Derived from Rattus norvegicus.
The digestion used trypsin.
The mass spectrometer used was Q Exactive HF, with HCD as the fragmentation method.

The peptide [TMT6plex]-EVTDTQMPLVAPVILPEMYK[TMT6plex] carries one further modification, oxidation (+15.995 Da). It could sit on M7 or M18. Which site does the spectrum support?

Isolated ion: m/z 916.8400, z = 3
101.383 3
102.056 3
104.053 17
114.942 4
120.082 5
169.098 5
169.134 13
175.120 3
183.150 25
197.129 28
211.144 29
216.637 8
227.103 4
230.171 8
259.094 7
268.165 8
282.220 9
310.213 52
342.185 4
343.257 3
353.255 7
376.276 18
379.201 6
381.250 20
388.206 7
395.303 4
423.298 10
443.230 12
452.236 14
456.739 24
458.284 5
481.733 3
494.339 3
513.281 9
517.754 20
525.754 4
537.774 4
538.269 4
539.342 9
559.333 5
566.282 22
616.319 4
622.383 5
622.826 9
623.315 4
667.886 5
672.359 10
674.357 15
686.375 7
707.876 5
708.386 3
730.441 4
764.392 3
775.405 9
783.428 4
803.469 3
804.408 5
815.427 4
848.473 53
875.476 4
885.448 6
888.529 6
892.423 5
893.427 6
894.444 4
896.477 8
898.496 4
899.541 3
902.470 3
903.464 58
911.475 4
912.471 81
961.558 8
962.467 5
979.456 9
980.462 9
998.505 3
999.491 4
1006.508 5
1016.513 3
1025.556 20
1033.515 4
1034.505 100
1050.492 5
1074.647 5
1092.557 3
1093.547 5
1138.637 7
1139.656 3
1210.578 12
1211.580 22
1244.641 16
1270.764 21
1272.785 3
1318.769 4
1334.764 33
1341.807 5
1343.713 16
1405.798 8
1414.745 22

y(5) at 912.471, b(7) at 1034.505 and y(9) at 1334.764 will fit M18 but will not fit M7. It is on M18, making the peptide [TMT6plex]-EVTDTQMPLVAPVILPEM[Oxidation]YK[TMT6plex].

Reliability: 99%
Peak annotations:
mz,ion
102.056,imm. E
104.053,imm. M
169.098,int(AP)
169.134,int(PV-CO)
183.150,int(PL-CO)
197.129,int(PV)
211.144,int(PL)
227.103,int(PE)
230.171,cleaved tag
268.165,int(VAP)
310.213,int(PLV)
342.185,int(MPL)
376.276,y(1)
381.250,int(PLVA)
423.298,int(PVIL)
456.739,y(5)++
458.284,b(2)
513.281,y(6)++
539.342,y(2)
559.333,b(3)
667.886,y(9)++
674.357,b(4)
686.375,y(3)
775.405,b(5)
848.473,y(5)-CH4SO
885.448,b(6)-H2O
903.464,b(6)
912.471,y(5)
961.558,y(6)-CH4SO
1006.508,a(7)
1025.556,y(6)
1034.505,b(7)
1074.647,y(7)-CH4SO
1138.637,y(7)
1244.641,b(9)
1270.764,y(9)-CH4SO
1334.764,y(9)
1341.807,y(10)-CH4SO
1343.713,b(10)
1405.798,y(10)
1414.745,b(11)
Probably mixed in: [TMT6plex]-QEEFESIEEALPDTDVLYMTR (3+, m/z 915.45): y(1) 175.120, b(3) 616.319, b(5) 892.423, b(6) 979.456, y(8) 998.505, y(10) 1210.578